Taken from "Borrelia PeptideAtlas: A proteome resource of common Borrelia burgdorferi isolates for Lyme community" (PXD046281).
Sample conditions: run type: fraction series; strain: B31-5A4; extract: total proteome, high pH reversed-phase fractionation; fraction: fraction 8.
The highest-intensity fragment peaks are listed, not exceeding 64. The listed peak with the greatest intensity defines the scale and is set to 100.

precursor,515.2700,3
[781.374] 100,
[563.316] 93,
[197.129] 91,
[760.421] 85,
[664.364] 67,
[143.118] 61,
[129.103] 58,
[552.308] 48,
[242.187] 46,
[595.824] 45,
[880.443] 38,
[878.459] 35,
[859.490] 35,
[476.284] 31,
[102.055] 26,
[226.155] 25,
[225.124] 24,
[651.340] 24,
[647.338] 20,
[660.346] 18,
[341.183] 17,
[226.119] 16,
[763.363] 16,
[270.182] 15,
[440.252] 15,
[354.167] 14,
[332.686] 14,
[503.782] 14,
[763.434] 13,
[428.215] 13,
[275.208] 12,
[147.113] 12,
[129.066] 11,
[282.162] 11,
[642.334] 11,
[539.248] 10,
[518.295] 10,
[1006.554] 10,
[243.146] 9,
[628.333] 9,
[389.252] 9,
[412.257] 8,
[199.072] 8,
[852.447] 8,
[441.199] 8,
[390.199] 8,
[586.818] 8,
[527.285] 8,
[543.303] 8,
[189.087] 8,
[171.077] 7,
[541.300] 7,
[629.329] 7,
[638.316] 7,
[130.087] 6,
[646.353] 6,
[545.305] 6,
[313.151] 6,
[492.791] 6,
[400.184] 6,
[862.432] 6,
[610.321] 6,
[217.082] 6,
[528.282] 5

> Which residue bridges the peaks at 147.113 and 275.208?
Taking the difference yields 128.095, in agreement with lysine (K), residue mass 128.095.

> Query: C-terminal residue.
Lysine (K)

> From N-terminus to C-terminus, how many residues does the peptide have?
Number of residues: 14.

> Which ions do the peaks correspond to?
y1 at 147.113, y2 at 275.208, y3 at 389.252, y4 at 476.284, y5 at 563.316, y5^2+ at 282.162, y6 at 664.364, y6^2+ at 332.686, y7 at 763.434, y8 at 878.459, y9 at 1006.554, y9^2+ at 503.782, y10^2+ at 552.308, y11^2+ at 595.824, y12^2+ at 660.346, b2 at 225.124, b3 at 354.167, b4 at 441.199, b7 at 781.374, b8 at 880.443, y1-18 at 129.103, y1-17 at 130.087, y5-18 at 545.305, y6-18 at 646.353, y6-17 at 647.338, y10-18^2+ at 543.303, y11-18^2+ at 586.818, y12-18^2+ at 651.340, b7-18 at 763.363, b8-18 at 862.432, a2 at 197.129, a8 at 852.447, int. TS-18 at 171.077, int. TS at 189.087, int. ES-18 at 199.072, int. ES at 217.082, int. PK at 226.155, int. NK at 243.146, int. PKD at 341.183, int. SPKD at 428.215, int. PKDV at 440.252, int. PKDVT at 541.300, int. PKDVTS at 628.333, imm(E) at 102.055, int. PKDVTS isotope at 629.329

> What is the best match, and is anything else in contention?
[-18.0106]-EIESPKDVTSSNKK
Chance of being right: 99%

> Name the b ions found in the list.
b2, b3, b4, b7 and b8.

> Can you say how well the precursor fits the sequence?
The theoretical m/z is 515.2703, which gives an error of -0.5 ppm.

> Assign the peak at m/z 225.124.
The identity of the m/z 225.124 peak is b2: the first 2 residues (EI), charge 1+.